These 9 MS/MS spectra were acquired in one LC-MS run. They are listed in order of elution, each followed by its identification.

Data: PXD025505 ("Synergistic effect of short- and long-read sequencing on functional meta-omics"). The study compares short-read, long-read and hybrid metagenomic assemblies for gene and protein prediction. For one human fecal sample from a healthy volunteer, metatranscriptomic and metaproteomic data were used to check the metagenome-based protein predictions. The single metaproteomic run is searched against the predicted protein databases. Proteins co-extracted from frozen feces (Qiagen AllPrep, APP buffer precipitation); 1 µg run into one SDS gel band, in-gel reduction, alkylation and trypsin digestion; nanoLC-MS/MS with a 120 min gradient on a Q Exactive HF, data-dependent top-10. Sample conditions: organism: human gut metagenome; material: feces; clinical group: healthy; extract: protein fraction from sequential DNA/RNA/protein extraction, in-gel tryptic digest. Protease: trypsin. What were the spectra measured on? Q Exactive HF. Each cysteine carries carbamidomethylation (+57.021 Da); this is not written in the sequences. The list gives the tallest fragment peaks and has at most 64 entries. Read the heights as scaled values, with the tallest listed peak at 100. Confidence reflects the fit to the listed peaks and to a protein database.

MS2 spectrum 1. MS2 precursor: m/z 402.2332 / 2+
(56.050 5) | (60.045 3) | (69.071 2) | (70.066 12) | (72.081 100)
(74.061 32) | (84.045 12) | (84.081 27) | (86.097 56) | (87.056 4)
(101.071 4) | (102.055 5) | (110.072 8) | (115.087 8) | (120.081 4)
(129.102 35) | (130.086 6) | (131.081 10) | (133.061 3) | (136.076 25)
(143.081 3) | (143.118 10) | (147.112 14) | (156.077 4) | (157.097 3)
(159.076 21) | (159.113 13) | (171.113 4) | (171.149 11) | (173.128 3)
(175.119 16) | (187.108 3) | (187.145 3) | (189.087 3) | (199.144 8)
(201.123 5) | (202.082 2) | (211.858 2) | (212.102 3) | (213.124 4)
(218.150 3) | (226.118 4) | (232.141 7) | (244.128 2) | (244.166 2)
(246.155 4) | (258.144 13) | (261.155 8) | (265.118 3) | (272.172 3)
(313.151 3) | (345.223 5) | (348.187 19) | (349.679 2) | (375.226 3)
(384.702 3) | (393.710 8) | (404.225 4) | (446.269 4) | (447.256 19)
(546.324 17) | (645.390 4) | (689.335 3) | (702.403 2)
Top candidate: TGVVVSNK (0.99)
Assignments: {"60.045": "Imm-S", "72.081": "Imm-V", "74.061": "a(1)", "84.081": "Imm-K-NH3", "87.056": "Imm-N", "129.102": "y(1)-H2O", "130.086": "y(1)-NH3", "131.081": "a(2)", "147.112": "y(1)", "157.097": "internal-GV", "159.076": "b(2)", "159.113": "internal-VS-CO", "171.149": "internal-VV-CO", "187.108": "internal-VS", "199.144": "internal-VV", "202.082": "internal-SN", "244.128": "y(2)-NH3", "258.144": "b(3)", "261.155": "y(2)", "348.187": "y(3)", "447.256": "y(4)", "546.324": "y(5)", "645.390": "y(6)"}

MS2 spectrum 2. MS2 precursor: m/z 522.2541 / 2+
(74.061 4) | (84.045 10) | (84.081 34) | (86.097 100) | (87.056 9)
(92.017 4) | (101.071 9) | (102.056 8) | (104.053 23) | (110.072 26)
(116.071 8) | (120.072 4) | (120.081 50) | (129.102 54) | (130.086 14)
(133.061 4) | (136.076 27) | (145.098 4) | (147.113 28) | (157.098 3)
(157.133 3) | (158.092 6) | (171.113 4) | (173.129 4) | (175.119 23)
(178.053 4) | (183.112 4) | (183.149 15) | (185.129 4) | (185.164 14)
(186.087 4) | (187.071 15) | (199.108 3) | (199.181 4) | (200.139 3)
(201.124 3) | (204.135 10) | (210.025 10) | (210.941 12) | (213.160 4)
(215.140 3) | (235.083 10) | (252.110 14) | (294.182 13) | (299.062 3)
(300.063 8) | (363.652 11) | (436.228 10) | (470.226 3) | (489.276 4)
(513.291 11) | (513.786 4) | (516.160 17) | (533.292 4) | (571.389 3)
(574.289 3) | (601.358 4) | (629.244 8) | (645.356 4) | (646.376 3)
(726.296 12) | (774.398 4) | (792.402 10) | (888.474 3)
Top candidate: NHGPFTWGK (0.90)
Assignments: {"74.061": "Imm-T", "84.081": "Imm-K-NH3", "87.056": "a(1)", "110.072": "Imm-H", "120.081": "Imm-F", "129.102": "y(1)-H2O", "130.086": "y(1)-NH3", "147.113": "y(1)", "204.135": "y(2)", "235.083": "b(2)-NH3", "252.110": "b(2)", "774.398": "y(7)-H2O", "792.402": "y(7)"}

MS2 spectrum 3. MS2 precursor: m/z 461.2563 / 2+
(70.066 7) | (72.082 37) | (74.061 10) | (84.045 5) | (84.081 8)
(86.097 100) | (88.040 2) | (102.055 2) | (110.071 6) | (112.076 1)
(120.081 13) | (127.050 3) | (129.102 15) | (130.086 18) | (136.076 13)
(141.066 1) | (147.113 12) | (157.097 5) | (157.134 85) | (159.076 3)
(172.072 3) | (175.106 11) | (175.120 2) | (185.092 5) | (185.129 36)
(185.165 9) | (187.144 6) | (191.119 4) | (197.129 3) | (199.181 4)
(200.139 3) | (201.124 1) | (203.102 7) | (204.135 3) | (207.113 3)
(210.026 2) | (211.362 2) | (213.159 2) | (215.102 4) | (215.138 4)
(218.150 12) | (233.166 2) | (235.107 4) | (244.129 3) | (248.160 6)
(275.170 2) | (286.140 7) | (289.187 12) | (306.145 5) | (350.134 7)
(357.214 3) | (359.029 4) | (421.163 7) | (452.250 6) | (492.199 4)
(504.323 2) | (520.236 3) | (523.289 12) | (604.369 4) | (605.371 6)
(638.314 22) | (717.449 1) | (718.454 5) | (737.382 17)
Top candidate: ALVDAYAAK (0.99)
Assignments: {"72.082": "Imm-V", "84.081": "Imm-K-NH3", "86.097": "Imm-L/I", "88.040": "Imm-D", "129.102": "y(1)-H2O", "130.086": "y(1)-NH3", "136.076": "Imm-Y", "147.113": "y(1)", "157.134": "a(2)", "185.129": "b(2)", "185.165": "internal-LV-CO", "200.139": "y(2)-H2O", "201.124": "y(2)-NH3", "207.113": "internal-AY-CO", "213.159": "internal-LV", "215.102": "internal-VD", "218.150": "y(2)", "235.107": "internal-AY", "286.140": "internal-VDA", "289.187": "y(3)", "306.145": "internal-AYA", "350.134": "internal-DAY", "452.250": "y(4)", "523.289": "y(5)", "638.314": "y(6)", "737.382": "y(7)"}

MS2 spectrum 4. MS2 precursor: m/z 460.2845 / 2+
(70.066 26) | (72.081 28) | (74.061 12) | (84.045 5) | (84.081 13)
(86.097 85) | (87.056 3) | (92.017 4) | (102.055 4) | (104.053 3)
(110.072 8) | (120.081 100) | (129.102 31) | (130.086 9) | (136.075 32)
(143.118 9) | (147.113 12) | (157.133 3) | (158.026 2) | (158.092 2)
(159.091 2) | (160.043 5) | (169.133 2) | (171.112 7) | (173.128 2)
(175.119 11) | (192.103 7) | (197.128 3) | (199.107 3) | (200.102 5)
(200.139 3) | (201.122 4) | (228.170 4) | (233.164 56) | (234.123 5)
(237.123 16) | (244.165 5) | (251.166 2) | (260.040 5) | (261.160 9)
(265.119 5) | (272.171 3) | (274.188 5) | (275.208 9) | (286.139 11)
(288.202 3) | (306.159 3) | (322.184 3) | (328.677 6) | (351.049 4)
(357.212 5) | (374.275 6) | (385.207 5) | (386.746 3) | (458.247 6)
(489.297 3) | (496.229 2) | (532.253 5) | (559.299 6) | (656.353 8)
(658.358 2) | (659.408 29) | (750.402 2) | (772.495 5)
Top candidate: FLGLDVKK (0.99)
Assignments: {"72.081": "Imm-V", "84.081": "Imm-K-NH3", "86.097": "Imm-L/I", "120.081": "Imm-F", "129.102": "y(1)-H2O", "130.086": "y(1)-NH3", "143.118": "internal-LG-CO", "147.113": "y(1)", "171.112": "internal-LG", "228.170": "internal-VK", "233.164": "a(2)", "261.160": "b(2)", "275.208": "y(2)", "286.139": "internal-GLD", "374.275": "y(3)", "385.207": "internal-GLDV", "386.746": "y(7)++", "489.297": "y(4)", "659.408": "y(6)", "772.495": "y(7)"}

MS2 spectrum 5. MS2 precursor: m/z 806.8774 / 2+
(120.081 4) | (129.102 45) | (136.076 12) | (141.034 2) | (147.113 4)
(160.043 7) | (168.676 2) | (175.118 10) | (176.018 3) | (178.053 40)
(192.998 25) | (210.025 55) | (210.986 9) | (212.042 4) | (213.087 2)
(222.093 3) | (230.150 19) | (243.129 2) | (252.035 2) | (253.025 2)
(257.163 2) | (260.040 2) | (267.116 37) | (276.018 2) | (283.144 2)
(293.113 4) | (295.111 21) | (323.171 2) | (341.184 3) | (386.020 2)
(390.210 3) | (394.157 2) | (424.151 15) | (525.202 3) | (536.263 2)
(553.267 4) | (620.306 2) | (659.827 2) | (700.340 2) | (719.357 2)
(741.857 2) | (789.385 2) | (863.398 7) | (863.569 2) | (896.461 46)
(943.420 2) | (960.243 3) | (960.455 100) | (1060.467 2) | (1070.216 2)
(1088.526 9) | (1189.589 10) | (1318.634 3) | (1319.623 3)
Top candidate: MYETKPYFYGTGR (0.99)
Assignments: {"120.081": "Imm-F", "136.076": "Imm-Y", "175.118": "y(1)", "230.150": "internal-TK", "267.116": "a(2)", "293.113": "internal-YE", "295.111": "b(2)", "390.210": "y(4)", "394.157": "internal-YET", "424.151": "b(3)", "525.202": "b(4)", "536.263": "y(9)-NH3++", "553.267": "y(5)", "659.827": "y(11)++", "700.340": "y(6)", "863.398": "y(7)", "943.420": "y(8)-NH3", "960.455": "y(8)", "1060.467": "b(8)", "1189.589": "y(10)", "1318.634": "y(11)"}

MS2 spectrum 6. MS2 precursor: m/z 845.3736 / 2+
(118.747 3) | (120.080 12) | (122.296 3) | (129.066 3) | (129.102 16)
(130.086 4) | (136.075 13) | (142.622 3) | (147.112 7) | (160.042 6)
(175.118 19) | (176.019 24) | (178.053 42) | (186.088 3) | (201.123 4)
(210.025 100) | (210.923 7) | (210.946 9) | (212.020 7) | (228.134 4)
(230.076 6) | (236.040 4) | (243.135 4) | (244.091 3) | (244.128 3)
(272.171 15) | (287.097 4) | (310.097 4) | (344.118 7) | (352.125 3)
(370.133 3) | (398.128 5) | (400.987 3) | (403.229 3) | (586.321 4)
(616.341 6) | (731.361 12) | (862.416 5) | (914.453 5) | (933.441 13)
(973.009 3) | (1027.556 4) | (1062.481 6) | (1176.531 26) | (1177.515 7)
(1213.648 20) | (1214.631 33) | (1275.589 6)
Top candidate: GADGNVNEAMDNVEVR (0.90)
Assignments: {"129.066": "b(2)", "175.118": "y(1)", "244.091": "b(3)", "287.097": "internal-DGN", "398.128": "b(5)-NH3", "403.229": "y(3)", "616.341": "y(5)", "731.361": "y(6)", "862.416": "y(7)", "933.441": "y(8)", "1062.481": "y(9)", "1176.531": "y(10)", "1275.589": "y(11)"}

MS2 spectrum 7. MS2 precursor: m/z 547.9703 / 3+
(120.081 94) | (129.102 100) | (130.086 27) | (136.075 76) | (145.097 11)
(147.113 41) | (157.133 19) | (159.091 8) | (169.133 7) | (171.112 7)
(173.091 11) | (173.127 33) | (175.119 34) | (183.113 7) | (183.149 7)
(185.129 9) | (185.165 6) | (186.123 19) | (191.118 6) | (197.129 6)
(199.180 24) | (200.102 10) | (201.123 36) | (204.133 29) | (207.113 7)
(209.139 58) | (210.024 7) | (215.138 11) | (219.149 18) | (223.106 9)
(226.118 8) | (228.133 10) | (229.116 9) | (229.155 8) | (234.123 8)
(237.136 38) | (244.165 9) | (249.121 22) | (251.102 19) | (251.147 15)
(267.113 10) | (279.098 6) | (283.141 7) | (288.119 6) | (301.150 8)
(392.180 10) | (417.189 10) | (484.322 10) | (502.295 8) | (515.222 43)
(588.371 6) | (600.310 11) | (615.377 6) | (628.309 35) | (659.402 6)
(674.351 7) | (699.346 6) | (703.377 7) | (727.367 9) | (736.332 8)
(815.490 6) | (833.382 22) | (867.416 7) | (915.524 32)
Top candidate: HVYDLVGDKLNALGK (0.99)
Assignments: {"129.102": "y(1)-H2O", "130.086": "y(1)-NH3", "136.075": "Imm-Y", "147.113": "y(1)", "186.123": "y(2)-H2O", "204.133": "y(2)", "209.139": "a(2)", "237.136": "b(2)", "301.150": "internal-GDK", "392.180": "internal-YDL", "502.295": "y(5)", "515.222": "b(4)", "600.310": "a(5)", "615.377": "y(6)", "628.309": "b(5)", "703.377": "y(13)++", "727.367": "b(6)", "915.524": "y(9)"}

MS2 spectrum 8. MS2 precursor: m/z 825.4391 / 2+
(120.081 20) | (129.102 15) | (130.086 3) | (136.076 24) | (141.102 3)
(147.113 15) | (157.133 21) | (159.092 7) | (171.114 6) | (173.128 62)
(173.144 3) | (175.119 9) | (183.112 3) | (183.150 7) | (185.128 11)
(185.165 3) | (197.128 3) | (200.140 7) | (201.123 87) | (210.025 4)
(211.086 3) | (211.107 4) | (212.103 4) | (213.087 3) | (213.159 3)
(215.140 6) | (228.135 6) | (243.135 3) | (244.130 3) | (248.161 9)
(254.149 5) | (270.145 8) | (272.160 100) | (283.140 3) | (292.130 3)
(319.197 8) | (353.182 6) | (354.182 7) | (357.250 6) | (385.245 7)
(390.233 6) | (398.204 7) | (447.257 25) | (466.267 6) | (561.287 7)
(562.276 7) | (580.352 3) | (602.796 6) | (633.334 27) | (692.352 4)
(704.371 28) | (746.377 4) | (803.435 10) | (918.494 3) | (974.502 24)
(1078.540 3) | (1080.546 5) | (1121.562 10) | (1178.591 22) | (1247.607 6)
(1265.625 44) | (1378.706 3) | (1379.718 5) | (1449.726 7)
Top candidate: TVAISGFGNVAWGAATK (0.99)
Assignments: {"120.081": "Imm-F", "129.102": "y(1)-H2O", "130.086": "y(1)-NH3", "147.113": "y(1)", "157.133": "internal-AI-CO", "159.092": "Imm-W", "171.114": "internal-VA", "173.128": "a(2)", "183.112": "b(2)-H2O", "185.128": "internal-AI", "201.123": "b(2)", "244.130": "internal-AAT", "248.161": "y(2)", "254.149": "b(3)-H2O", "272.160": "b(3)", "292.130": "internal-SGF", "319.197": "y(3)", "357.250": "a(4)", "385.245": "b(4)", "390.233": "y(4)", "447.257": "y(5)", "561.287": "y(11)++", "633.334": "y(6)", "704.371": "y(7)", "803.435": "y(8)", "974.502": "y(10)", "1121.562": "y(11)", "1178.591": "y(12)", "1247.607": "y(13)-H2O", "1265.625": "y(13)", "1378.706": "y(14)", "1449.726": "y(15)"}

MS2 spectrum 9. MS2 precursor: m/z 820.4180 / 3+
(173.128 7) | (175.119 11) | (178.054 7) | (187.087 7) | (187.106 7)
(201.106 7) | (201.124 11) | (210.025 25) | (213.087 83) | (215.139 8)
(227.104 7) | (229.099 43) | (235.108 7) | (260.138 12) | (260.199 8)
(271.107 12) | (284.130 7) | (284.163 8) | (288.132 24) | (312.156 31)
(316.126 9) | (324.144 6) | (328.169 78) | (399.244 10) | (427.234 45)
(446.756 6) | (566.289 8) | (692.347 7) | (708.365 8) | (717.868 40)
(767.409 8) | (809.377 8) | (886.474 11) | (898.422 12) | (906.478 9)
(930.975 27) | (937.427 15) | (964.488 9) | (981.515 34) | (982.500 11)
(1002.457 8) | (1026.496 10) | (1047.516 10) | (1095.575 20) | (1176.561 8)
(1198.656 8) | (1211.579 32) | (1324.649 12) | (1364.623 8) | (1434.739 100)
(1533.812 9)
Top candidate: WTPDVPMVVPEINPQHMEVIK (0.90)
Assignments: {"260.138": "a(2)", "260.199": "y(2)", "288.132": "b(2)", "312.156": "internal-PDV", "328.169": "internal-VPM", "427.234": "internal-VPMV", "717.868": "y(12)++", "767.409": "y(13)++", "809.377": "b(7)-H2O", "930.975": "y(16)++", "964.488": "y(8)-NH3", "981.515": "y(8)", "1095.575": "y(9)", "1434.739": "y(12)", "1533.812": "y(13)"}